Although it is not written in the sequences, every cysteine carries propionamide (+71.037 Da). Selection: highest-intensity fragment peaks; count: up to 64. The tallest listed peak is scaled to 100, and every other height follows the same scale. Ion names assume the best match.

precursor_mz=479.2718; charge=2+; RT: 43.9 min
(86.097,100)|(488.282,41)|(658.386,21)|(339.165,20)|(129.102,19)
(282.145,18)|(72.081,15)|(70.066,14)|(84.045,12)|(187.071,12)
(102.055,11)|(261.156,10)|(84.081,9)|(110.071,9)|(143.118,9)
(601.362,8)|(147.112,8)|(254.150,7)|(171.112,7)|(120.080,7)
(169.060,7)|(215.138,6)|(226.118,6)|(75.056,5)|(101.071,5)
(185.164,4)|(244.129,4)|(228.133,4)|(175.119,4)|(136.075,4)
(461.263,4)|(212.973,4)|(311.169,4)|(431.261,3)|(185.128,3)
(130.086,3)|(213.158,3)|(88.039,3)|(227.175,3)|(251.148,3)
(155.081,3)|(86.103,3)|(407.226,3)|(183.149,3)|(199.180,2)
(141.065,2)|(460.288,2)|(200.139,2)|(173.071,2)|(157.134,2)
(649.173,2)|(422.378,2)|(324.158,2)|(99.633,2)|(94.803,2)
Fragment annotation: 84.045 [immonium E-H2O] | 84.081 [immonium K-NH3] | 86.097 [immonium L/I] | 102.055 [a1] | 129.102 [y1-H2O] | 130.086 [y1-NH3] | 143.118 [internal GL-CO] | 147.112 [y1] | 169.060 [b2-H2O] | 171.112 [internal GL] | 187.071 [b2] | 200.139 [internal LN-CO] | 228.133 [internal LN] | 244.129 [y2-NH3] | 261.156 [y2] | 282.145 [b3-H2O] | 339.165 [b4-H2O] | 431.261 [y4] | 488.282 [y5] | 601.362 [y6] | 658.386 [y7]
Sequences that fit:
#1 EGLGLGGLNK (confidence 99%)
PTMs: none
Formula: C41H72N12O14
Monoisotopic mass: 956.5291 Da
Precursor mass error: -0.1 ppm
Backbone bonds with an ion: 7 of 9
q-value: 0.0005
Measured neutral mass: 956.529 Da
Stretches of unproven order: E1-G2, G7-L8

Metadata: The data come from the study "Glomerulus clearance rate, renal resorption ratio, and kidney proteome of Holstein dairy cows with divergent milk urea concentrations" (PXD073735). Sample species: Bos taurus. Recorded for this sample: strain: German Holstein; material: kidney cortex and medulla; medium: total mixed ration, 15% crude protein. Digestion was done with trypsin. MS instrument: Q Exactive HF.